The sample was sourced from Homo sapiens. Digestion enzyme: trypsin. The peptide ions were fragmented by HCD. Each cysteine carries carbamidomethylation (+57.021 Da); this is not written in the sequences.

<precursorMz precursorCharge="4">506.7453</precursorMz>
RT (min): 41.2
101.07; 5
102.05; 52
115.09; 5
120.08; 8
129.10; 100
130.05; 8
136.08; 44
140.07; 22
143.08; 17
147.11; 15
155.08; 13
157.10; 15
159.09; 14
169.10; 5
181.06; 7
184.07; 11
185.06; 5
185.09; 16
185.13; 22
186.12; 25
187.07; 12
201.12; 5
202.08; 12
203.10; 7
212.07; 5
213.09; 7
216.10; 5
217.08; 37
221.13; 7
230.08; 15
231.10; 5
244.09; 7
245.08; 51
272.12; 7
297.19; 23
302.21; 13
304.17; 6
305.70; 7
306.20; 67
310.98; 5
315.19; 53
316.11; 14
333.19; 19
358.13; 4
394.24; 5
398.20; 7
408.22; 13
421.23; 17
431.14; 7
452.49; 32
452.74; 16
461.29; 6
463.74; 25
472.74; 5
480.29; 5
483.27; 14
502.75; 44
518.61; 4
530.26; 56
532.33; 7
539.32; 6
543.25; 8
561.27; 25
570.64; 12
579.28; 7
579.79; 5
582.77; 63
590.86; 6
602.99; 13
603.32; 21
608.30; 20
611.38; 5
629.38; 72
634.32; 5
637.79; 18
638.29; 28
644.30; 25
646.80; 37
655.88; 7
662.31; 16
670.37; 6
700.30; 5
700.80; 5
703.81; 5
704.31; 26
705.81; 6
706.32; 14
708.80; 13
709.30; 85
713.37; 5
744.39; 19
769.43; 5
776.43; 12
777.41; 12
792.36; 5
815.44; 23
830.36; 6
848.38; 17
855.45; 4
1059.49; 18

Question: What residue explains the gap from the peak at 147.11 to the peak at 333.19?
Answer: The spacing of 186.08 matches tryptophan (W), whose residue mass is 186.08.

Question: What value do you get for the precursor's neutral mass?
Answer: 2022.952 Da = 4 × (m/z − 1.00728).

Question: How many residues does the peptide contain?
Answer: Peptide length = 18 residues.

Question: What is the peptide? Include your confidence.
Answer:
  ETGKYTEGVDEADPAKWK - high, 99%

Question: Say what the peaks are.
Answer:
- 129.10: y1-18
- 629.38: y5
- 530.26: y9^2
- 315.19: y5^2
- 102.05: a1
- 136.08: Imm-Y
- 561.27: b5-18
- 463.74: y8-18^2
- 815.44: y7
- 297.19: int. PAK
- 608.30: y11^2
- 333.19: y2
- 744.39: y6
- 1059.49: y9
- 848.38: b8-18
- 662.31: b6-18
- 147.11: y1
- 483.27: int. PAKW
- 159.09: Imm-W
- 316.11: int. DEA
- 408.22: y7^2
- 203.10: a2
- 579.28: b5
- 213.09: b2-18
- 398.20: b4-18
- 431.14: int. DEAD
- 532.33: y4
- 272.12: int. GVD
- 461.29: y3
- 231.10: b2
- 579.79: y10^2
- 472.74: y8^2

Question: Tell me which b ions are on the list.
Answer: b2 and b5.

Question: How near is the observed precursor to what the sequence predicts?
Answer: The calculated value is m/z 506.7456, and the resulting error is -0.7 ppm.